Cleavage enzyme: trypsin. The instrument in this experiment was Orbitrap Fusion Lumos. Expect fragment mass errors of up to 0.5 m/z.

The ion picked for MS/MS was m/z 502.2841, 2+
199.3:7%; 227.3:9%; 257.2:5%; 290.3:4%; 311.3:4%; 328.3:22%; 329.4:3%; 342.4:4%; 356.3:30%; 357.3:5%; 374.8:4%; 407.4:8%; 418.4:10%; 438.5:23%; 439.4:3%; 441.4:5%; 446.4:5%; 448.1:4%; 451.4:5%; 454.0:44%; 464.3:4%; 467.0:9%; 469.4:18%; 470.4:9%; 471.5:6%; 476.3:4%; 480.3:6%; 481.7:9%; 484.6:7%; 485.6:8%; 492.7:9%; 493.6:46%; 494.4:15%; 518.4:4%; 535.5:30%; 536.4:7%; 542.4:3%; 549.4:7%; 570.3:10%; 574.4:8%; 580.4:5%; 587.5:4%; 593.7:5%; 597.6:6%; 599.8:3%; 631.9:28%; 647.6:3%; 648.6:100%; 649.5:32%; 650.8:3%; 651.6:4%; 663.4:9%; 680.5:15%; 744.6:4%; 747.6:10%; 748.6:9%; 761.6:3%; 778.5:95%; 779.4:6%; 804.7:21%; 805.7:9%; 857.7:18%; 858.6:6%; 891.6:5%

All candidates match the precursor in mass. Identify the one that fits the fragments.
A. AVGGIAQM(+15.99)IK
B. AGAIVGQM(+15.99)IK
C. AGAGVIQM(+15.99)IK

Chosen: C (AGAGVIQM(+15.99)IK). Match counts for b and y ions: 7 for A, 9 for B and 13 for C.

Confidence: secure, 99%
Fragment matches: 407.4: y3, 535.5: y4, 648.6: y5, 747.6: y6, 804.7: y7, 438.5: y8++, 467.0: y9++, 257.2: b4, 356.3: b5, 469.4: b6, 597.6: b7, 744.6: b8, 857.7: b9, 518.4: y4-NH3, 451.4: b6-H2O, 580.4: b7-NH3, 328.3: a5, 441.4: a6, 493.6: p-H2O++, 357.3: b5 isotope, 536.4: y4 isotope, 649.5: y5 isotope, 805.7: y7 isotope